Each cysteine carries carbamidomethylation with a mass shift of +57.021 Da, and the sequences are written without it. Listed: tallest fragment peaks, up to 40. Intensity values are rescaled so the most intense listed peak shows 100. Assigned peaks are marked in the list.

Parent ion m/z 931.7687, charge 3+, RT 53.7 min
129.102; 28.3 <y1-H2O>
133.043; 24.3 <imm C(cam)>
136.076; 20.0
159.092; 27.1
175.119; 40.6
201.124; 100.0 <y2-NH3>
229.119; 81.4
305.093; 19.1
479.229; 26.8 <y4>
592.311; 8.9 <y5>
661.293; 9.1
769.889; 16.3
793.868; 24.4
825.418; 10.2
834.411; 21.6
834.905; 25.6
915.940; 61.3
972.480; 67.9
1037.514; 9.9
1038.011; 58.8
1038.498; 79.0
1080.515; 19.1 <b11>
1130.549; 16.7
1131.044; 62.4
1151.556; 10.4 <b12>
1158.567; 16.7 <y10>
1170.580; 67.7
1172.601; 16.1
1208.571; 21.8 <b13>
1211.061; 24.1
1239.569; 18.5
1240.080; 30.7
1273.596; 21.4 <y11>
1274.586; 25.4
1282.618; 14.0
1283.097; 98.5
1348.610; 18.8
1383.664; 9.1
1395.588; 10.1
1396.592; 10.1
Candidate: HTGPGILSMAN(deam)AGPNTN(deam)GSQFFICTAK
Confidence: favoured
Other candidates: -
Precursor neutral mass: 2792.284 Da

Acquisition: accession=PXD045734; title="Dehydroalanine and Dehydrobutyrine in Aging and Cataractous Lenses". The sample was prepared from Homo sapiens. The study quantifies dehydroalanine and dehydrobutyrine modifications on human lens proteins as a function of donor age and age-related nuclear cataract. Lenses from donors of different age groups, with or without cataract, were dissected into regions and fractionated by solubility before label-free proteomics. Experimental condition: material: lens fiber cells; extract: urea-insoluble fraction; lens region: cortex. Protein digestion was performed with trypsin. Note that the data were acquired on Q Exactive with HCD fragmentation.